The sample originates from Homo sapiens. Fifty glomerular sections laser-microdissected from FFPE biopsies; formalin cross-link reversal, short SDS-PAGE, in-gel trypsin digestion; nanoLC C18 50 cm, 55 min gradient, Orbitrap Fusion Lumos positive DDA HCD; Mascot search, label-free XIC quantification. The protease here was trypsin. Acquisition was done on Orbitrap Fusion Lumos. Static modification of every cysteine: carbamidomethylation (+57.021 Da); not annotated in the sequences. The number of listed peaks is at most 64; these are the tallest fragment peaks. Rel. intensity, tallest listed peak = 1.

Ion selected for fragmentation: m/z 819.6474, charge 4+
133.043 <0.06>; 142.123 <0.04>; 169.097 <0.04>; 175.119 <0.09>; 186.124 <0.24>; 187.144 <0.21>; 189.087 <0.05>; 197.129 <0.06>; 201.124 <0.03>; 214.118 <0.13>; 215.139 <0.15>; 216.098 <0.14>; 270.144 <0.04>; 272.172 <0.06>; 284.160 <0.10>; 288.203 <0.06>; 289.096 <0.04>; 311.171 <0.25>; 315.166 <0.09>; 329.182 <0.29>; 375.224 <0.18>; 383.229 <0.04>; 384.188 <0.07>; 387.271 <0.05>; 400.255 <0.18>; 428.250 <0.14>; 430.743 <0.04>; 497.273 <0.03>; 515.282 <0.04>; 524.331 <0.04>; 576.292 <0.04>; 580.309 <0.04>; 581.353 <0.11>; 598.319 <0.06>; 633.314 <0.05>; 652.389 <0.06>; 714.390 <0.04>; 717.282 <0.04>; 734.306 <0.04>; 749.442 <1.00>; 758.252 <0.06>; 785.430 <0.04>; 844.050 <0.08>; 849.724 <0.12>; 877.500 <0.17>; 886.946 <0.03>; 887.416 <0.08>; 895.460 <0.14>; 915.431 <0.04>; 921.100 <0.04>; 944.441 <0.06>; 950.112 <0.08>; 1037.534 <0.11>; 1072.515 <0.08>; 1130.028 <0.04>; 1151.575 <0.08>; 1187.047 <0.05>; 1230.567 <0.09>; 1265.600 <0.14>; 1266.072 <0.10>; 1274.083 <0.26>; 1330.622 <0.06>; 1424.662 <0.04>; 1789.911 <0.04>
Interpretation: ITNVSTISSNN[+0.9840]GCHPGGLTVNNCQPAGHVLR, 0.95
Chemical formula: C134H219N45O47S2
Explained intensity: 84%
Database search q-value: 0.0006
Source protein: Keratin, type I cytoskeletal 39 (KRT39, Q6A163)
Location: 22-52
Precursor neutral mass: 3274.560 Da
Residues whose order the peaks leave open: I1-T2, G12-H14, P15-V20
What each peak is:
  749.442 y7+
  329.182 b3+
  1274.083 y24++
  311.171 b3-H2O+
  186.124 internal NV-CO
  187.144 a2+
  375.224 y7++
  400.255 a4+
  877.500 y8+
  215.139 b2+
  428.250 b4+
  895.460 y17++
  216.098 internal TN
  214.118 internal NV
  849.724 y24+++
  581.353 y5+
  1037.534 y9+
  175.119 y1+
  1230.567 y23++
  315.166 internal TNV
  950.112 y27+++
  1072.515 y20++
  887.416 y25+++
  1151.575 y10+
  197.129 b2-H2O+
  652.389 y6+
  133.043 immonium C(cam)
  598.319 b6-H2O+
  1330.622 y25++
  288.203 y2+
  1187.047 y22++
  189.087 internal ST
  387.271 y3+
  633.314 y11++
  1424.662 y27++
  515.282 b5+
  921.100 y26+++
  289.096 internal CQ
  169.097 internal PA
  1789.911 y17+
  430.743 y8-NH3++
  524.331 y4+
  576.292 y10++
  1130.028 y21++
  201.124 internal IS
  497.273 b5-H2O+
  886.946 y17-NH3++